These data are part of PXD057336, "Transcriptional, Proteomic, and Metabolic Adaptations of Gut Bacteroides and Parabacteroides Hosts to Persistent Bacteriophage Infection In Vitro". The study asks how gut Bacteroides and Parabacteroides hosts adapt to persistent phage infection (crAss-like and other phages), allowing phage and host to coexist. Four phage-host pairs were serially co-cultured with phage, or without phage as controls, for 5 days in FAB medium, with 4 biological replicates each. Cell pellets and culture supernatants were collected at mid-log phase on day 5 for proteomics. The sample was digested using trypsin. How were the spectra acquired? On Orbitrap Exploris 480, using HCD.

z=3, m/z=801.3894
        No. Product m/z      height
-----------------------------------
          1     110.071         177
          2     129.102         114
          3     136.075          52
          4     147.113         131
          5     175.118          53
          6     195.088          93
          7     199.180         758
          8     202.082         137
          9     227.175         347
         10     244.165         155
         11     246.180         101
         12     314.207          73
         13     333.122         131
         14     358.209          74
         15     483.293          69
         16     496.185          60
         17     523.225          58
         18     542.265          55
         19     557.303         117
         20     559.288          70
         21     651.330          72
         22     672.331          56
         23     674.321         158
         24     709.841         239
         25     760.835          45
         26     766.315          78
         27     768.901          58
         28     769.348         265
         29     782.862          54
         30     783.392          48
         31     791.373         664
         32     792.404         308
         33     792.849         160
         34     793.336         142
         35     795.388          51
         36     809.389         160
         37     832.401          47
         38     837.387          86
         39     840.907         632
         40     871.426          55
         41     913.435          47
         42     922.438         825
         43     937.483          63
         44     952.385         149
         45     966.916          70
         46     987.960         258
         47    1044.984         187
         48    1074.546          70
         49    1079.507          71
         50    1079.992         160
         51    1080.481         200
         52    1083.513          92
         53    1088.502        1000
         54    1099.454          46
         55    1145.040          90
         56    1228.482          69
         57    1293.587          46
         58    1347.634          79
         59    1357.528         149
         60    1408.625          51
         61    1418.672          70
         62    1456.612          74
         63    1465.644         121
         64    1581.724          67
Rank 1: LLSNMYVYAGSEHKHDAQNPK
Confidence: secure, 99%
Runners-up: -
Molecular formula: C105H160N30O33S; Calculated monoisotopic mass: 2401.1485 Da; Precursor error: -0.9 ppm; Share of listed intensity explained: 72%; Backbone bonds with an ion: 17 of 20; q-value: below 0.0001; Protein match: Large ribosomal subunit protein uL13 (rplM, A0A139LT76); Taxon: Bacteroides intestinalis; Observed mass: 2401.146 Da
Peak assignments:
110.071,Imm-H
129.102,y1-18
136.075,Imm-Y
147.113,y1
199.180,a2
202.082,int(SN)
227.175,b2
244.165,y2
314.207,b3
333.122,int(SNM)
358.209,y3
496.185,int(SNMY)
542.265,b5-17
557.303,y5
559.288,b5
672.331,y6
674.321,y12(2+)
709.841,y13(2+)
782.862,y14-17(2+)
791.373,y14(2+)
795.388,precursor-18(3+)
809.389,y7
832.401,y15-17(2+)
840.907,y15(2+)
913.435,y16-18(2+)
922.438,y16(2+)
937.483,y8
987.960,y17(2+)
1044.984,y18(2+)
1074.546,y9
1079.992,b19(2+)
1088.502,y19(2+)
1145.040,y20(2+)
1347.634,y12
1418.672,y13
1581.724,y14
Probable second peptide in the scan: HGDNVQDADFEEVK, charge 2, m/z 801.85; its peaks: b2 195.088, y2 246.180, b5 523.225, y5 651.330, b7 766.315, y9 1080.481, b11 1228.482, y11 1293.587, b12 1357.528, y12 1408.625, y13 1465.644